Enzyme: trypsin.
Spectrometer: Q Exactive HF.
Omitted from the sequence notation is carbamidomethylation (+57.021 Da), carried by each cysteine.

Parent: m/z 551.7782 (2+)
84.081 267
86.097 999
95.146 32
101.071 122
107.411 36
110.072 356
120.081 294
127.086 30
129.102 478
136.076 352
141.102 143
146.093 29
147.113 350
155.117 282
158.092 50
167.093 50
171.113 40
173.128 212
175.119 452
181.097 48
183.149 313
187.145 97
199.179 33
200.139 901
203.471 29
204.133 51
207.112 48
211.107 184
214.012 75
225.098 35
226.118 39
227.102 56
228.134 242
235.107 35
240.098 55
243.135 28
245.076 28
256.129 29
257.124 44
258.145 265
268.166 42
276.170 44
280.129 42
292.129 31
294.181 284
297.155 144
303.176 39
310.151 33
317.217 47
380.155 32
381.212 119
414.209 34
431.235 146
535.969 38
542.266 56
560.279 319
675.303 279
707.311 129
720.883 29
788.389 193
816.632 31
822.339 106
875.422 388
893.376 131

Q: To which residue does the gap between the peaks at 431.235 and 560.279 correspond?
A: Subtraction gives 129.044, which matches the residue mass of glutamate (E) (129.043).

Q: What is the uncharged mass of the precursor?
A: Neutral mass = 2 × (m/z − 1.00728) = 1101.542 Da.

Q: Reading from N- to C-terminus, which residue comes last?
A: The residue is arginine (R).

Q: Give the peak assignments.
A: 175.119 (y1 +R); 303.176 (y2 +Q); 431.235 (y3 +Q); 560.279 (y4 +E); 675.303 (y5 +D); 788.389 (y6 +I); 875.422 (y7 +S); 228.134 (b2 +NL); 158.092 (y1-NH3); 414.209 (y3-NH3); 542.266 (y4-H2O); 211.107 (b2-NH3); 297.155 (b3-H2O); 200.139 (a2); 245.076 (int DE); 257.124 (int QQ); 86.097 (immonium L/I); 101.071 (immonium Q)

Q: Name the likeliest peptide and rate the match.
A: NLSIDEQQR
Estimated confidence: 0.99